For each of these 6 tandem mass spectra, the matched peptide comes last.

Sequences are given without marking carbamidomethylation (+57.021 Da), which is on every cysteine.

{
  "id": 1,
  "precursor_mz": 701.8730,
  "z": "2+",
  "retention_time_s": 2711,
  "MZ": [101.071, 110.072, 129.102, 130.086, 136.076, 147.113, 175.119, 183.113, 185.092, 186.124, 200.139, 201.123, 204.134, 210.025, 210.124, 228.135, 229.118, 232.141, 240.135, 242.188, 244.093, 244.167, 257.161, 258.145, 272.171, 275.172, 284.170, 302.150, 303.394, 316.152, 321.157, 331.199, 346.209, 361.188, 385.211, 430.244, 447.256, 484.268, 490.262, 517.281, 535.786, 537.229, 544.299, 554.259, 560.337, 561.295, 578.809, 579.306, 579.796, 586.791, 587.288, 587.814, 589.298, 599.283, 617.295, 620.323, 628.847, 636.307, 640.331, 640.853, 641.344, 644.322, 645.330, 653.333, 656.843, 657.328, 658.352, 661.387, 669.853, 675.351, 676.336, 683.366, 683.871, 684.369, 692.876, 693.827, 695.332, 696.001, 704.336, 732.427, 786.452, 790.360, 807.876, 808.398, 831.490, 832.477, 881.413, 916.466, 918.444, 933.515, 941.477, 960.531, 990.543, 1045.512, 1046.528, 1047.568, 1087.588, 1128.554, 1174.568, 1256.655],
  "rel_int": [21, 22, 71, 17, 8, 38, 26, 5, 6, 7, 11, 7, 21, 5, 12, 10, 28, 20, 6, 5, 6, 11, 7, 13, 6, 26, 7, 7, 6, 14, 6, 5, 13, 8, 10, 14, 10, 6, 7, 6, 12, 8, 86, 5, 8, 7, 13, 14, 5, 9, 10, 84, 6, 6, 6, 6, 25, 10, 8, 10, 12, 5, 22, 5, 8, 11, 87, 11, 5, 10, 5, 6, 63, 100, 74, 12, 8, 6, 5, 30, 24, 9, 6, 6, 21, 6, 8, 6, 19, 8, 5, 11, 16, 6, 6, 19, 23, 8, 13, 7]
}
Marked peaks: y6 658.352, y10++ 544.299, y11++ 587.814, y1-H2O 129.102, y1 147.113, b2 229.118, y2 275.172, y7 786.452, y10 1087.588, y12++ 645.330, imm(Q) 101.071, y1-NH3 130.086, y9 990.543, y11-NH3++ 579.306, b3 316.152, int PGFK 430.244, y11-H2O++ 578.809, y2-NH3 258.145, y10-NH3++ 535.786, y7-NH3++ 385.211, y8 933.515, b11 1128.554, y5 561.295, int PGF 302.150, a2 201.123, y2-H2O 257.161, y4 490.262, b6 617.295, int SP 185.092, b6-H2O 599.283, a6 589.298
Possible identities:
1. IDSPGFKPASQQK	almost certain
Modified residues: none | Monoisotopic mass: 1401.7252 Da | Protein: Tight junction protein 1 (TJP1, Q07157) | Residues: 910-922 | Order taken from the database: S10-Q11

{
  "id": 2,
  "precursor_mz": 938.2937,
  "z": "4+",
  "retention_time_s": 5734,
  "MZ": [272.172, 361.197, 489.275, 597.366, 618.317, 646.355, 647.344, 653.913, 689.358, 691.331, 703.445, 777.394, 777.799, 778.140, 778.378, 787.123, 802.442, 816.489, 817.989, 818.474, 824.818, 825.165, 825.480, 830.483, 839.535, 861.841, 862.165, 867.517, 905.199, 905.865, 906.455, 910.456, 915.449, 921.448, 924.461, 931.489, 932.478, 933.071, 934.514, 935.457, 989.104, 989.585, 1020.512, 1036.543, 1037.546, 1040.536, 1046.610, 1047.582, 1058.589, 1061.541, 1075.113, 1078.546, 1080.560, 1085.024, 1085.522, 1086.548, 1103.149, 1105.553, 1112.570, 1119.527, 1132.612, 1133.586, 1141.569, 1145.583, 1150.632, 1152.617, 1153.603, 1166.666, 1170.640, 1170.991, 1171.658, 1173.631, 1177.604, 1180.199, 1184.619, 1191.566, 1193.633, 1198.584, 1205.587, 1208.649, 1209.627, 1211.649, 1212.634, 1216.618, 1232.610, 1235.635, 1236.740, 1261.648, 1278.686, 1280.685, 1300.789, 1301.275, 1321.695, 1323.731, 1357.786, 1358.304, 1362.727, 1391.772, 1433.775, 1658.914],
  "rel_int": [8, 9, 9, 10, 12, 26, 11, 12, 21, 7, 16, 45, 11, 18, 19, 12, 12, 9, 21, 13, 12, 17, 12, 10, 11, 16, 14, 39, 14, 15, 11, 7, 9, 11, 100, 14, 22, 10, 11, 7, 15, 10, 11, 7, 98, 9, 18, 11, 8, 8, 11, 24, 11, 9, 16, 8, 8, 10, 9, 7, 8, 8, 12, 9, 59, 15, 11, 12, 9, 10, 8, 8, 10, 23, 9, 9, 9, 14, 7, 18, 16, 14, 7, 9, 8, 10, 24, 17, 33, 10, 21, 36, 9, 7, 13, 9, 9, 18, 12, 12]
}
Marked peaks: y8 924.461, y9 1037.546, y10 1150.632, y7 777.394, b24+++ 867.517, y11 1278.686, y6 646.355, b23++ 1236.740, b22++ 1180.199, b15++ 817.989, y12 1391.772, b19++ 1046.610, y11-NH3 1261.648, b13++ 703.445, b18++ 989.104, b25+++ 905.199, y15 1658.914, b23+++ 824.818, b22+++ 787.123, b12++ 653.913, b20++ 1075.113, y8-H2O 906.455, y9-NH3 1020.512, b7 839.535, b11++ 597.366, b22-NH3++ 1171.658, y10-H2O 1132.612, y10-NH3 1133.586, y19++ 1058.589
Possible identities:
1. KLNILTRPSGILVNDTKLDGPILQILFMNNAISK	highly likely
Modified residues: none | Monoisotopic mass: 3749.1277 Da | Protein: Zinc finger CCHC domain-containing protein 8 (ZCCHC8, Q6NZY4) | Residues: 73-106 | Order taken from the database: K1-R7, P8-I11, N14-D15, T16-L18, P21-I22, N29-K34

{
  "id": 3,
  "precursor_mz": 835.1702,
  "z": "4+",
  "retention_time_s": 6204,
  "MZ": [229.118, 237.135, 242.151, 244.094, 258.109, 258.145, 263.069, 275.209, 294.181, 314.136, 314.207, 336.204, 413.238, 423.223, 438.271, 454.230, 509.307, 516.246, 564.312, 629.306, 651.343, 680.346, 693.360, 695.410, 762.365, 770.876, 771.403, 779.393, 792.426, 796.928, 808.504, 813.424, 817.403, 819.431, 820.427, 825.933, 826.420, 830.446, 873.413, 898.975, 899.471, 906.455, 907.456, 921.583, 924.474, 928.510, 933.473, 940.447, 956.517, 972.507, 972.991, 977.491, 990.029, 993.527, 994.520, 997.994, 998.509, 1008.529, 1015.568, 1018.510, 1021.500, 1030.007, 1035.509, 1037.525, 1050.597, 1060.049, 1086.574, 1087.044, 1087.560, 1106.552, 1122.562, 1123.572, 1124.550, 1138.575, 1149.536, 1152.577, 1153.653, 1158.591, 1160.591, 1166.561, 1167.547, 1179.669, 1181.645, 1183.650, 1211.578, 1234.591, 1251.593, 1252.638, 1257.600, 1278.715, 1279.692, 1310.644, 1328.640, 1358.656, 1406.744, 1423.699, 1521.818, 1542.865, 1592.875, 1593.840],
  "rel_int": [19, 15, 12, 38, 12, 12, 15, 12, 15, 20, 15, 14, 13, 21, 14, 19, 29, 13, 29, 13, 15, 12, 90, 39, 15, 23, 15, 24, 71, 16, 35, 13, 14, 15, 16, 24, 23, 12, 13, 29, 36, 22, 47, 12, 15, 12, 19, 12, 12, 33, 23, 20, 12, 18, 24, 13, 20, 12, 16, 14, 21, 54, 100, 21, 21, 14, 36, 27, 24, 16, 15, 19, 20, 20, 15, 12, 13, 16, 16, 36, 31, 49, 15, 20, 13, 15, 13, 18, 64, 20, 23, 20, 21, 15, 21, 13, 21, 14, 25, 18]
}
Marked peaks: b9 1035.509, b6 693.360, b7 792.426, y18++ 1030.007, y10 1179.669, b8 907.456, y6 695.410, y16++ isotope 899.471, b10 1166.561, y7 808.504, y17++ 972.507, y4 509.307, b5 564.312, y16++ 898.975, y14 1592.875, y18-NH3++ 1021.500, y13 1521.818, y11 1278.715, b8++ 454.230, y14++ 796.928, b2 237.135, b10-NH3 1149.536, int ILS 314.207, b3 336.204, y3 438.271, b15++ 873.413, y8 921.583, int SVA 258.145, y2 275.209
Possible identities:
1. HVVLDEVDQMLDM(+15.99)GFADQVEEILSVAYKK	almost certain
Modified residues: oxidation on M13 | Monoisotopic mass: 3336.6258 Da | Protein: Nucleolar RNA helicase 2 (DDX21, Q9NR30) | Residues: 335-363 | Order taken from the database: H1-V2, L4-D5, G14-F15, D17-Q18, S24-V25

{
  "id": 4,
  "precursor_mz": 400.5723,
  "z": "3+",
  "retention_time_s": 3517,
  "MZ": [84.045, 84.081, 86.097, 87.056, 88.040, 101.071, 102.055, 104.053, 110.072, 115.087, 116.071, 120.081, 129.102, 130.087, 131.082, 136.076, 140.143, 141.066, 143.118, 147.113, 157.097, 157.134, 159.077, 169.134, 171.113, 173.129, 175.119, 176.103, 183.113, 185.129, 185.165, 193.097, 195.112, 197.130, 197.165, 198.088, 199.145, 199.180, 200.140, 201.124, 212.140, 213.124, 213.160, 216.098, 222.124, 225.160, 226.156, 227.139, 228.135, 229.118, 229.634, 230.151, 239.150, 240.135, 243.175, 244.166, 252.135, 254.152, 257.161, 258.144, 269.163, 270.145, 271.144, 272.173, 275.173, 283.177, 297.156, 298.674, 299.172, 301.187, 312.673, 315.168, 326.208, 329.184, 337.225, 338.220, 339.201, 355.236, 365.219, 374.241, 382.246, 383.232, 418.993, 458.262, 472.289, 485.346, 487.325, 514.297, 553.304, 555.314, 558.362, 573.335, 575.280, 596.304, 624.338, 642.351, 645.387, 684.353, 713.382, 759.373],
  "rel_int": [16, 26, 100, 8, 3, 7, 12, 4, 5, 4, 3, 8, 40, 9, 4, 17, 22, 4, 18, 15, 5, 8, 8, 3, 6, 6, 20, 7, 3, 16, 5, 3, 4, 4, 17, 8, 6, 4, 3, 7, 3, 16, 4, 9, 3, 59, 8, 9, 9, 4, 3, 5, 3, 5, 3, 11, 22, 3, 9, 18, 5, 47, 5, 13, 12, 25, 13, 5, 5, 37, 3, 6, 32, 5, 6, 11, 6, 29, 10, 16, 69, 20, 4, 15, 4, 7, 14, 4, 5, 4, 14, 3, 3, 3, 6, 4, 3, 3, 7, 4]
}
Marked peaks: imm(L/I) 86.097, y1-H2O 129.102, b3-NH3 326.208, imm(K-NH3) 84.081, y2-NH3 258.144, imm(Q-NH3) 84.045, y3 374.241, b2-NH3 213.124, b4 458.262, y1 147.113, y5 558.362, y4 487.325, y2 275.173, y4++ 244.166, y1-NH3 130.087, y2-H2O 257.161, imm(Q) 101.071, b7 713.382, b6-H2O 624.338, b2 230.151, b5 555.314, b6 642.351, imm(D) 88.040, y6 645.387, b2-H2O 212.140, b6-H2O++ 312.673, b4++ 229.634
Possible identities:
1. TKIDPSALVQK	almost certain
Modified residues: none | Monoisotopic mass: 1198.6921 Da | Protein: Ribosome biogenesis protein SLX9 homolog (SLX9, Q9NSI2) | Residues: 56-66 | Order taken from the database: T1-K2, I3-D4

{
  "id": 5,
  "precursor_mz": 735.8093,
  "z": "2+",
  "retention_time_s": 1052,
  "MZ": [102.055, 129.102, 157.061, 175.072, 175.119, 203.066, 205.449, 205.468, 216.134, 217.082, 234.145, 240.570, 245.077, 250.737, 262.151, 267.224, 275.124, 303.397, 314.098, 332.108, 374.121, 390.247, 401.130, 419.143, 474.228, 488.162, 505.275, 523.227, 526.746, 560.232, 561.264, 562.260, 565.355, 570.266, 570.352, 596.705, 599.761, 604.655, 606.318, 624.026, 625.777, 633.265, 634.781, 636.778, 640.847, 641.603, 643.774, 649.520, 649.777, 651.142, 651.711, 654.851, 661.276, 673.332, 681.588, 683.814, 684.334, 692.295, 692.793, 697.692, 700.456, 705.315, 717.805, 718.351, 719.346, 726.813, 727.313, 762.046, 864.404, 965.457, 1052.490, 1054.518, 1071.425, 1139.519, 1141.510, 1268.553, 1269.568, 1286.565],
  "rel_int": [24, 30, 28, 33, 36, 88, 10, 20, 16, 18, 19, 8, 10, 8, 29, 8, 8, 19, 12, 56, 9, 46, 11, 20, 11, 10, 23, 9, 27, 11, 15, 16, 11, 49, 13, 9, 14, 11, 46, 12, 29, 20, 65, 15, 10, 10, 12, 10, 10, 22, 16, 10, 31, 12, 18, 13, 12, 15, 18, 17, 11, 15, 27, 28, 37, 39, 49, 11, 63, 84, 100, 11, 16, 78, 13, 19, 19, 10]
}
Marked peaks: y9 1052.490, b2 203.066, y8 965.457, y10 1139.519, y11++ 634.781, y7 864.404, b3 332.108, y10++ 570.266, parent-NH3++ 727.313, y5 606.318, y3 390.247, parent-H2O++ 726.813, y1 175.119, a2 175.072, y11-H2O++ 625.777, y2 262.151, y9++ 526.746, imm(E) 102.055, y4 505.275, b4 419.143, y11 1268.553, y12++ isotope 692.793, int ES 217.082, int KS 216.134, y10-H2O++ 561.264, y12++ 692.295, b3-H2O 314.098, y8-H2O++ 474.228, b4-H2O 401.130, int DE 245.077, b5-H2O 488.162
Possible identities:
1. SDESSTEETDKSR	highly likely
Modified residues: none | Monoisotopic mass: 1469.6118 Da | Protein: THO complex subunit 2 (THOC2, Q8NI27) | Residues: 1219-1231 | Order taken from the database: none

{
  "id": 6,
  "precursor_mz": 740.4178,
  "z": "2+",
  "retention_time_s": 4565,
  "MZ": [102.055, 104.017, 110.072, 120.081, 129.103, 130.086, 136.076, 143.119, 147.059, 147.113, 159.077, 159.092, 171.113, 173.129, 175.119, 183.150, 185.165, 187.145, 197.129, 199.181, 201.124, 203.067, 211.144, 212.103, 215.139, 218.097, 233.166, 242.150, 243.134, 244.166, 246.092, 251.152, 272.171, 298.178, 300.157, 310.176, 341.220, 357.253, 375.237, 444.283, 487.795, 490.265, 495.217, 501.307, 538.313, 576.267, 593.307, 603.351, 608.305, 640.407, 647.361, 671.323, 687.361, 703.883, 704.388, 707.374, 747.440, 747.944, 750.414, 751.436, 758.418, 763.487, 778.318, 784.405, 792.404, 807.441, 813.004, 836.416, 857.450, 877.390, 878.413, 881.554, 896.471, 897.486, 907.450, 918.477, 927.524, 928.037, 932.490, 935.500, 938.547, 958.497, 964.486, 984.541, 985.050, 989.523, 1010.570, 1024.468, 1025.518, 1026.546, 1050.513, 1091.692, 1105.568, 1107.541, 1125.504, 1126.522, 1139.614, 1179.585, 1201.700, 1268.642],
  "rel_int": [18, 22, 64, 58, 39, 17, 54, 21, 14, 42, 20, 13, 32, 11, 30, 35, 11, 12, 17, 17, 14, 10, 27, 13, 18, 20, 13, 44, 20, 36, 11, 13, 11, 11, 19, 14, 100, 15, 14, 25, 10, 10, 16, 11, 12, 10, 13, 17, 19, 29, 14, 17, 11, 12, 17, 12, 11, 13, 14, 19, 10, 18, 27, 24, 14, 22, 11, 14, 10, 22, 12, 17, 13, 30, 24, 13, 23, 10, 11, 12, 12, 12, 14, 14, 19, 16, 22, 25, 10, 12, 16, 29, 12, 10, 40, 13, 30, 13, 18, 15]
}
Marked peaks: y3 341.220, imm(H) 110.072, imm(F) 120.081, y1 147.113, y1-H2O 129.103, y2 244.166, b2 171.113, b10 1139.614, b8 897.486, b7 784.405, b9 1010.570, a2 143.119, imm(E) 102.055, y1-NH3 130.086, b6 671.323, y9++ 538.313
Possible identities:
1. LGSFHELLLEPPK	almost certain
Modified residues: none | Monoisotopic mass: 1478.8133 Da | Protein: Serine/threonine-protein phosphatase 6 regulatory subunit 3 (PPP6R3, Q5H9R7) | Residues: 313-325 | Order taken from the database: L1-G2, S3-F4, H5-E6

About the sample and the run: This one is from Homo sapiens. Whole-cell lysates of DIPG cells immunoprecipitated with anti-Flag affinity gel, eluates run on SDS-PAGE, Coomassie-stained bands excised, in-gel digested and analysed by LC-MS/MS on a Q Exactive HF; database search against human UniProt at 1% FDR. Experimental condition: material: anti-Flag immunoprecipitate from whole-cell lysate; extract: Flag affinity pull-down, SDS-PAGE gel bands. Protease: trypsin. Fragmentation: HCD; instrument: Q Exactive HF.